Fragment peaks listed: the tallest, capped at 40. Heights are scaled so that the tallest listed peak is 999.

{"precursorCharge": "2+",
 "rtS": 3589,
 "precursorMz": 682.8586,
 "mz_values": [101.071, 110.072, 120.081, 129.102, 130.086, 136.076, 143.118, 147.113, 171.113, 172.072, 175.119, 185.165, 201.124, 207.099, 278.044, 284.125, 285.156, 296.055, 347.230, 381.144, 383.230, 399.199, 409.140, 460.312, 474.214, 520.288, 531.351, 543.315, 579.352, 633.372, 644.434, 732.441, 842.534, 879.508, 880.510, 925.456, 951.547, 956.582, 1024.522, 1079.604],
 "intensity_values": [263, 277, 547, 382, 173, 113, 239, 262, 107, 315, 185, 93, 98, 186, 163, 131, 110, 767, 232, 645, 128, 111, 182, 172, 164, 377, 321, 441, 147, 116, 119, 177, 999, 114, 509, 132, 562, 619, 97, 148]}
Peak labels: [(147.113, "y1"), (347.230, "y3"), (460.312, "y4"), (531.351, "y5"), (644.434, "y6"), (842.534, "y8"), (956.582, "y9"), (296.055, "b3"), (409.140, "b4"), (129.102, "y1-H2O"), (130.086, "y1-NH3"), (278.044, "b3-H2O"), (381.144, "a4"), (285.156, "internal GIN"), (383.230, "internal PTIA")]
Best hit: C(+47.98)SGINPTIALTVK
ID confidence: very likely, 85%
Modifications: trioxidation on C1
Molecular formula: C57H101N15O21S
Monoisotopic mass: 1363.7017 Da
Precursor error: +0.7 ppm
Matched intensity: 48%
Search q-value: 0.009
Observed mass: 1363.703 Da

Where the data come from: Species: Schistosoma mansoni. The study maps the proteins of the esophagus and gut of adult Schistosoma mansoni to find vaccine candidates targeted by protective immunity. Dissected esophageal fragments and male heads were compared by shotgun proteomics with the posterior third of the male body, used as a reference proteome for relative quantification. The sample was digested using trypsin.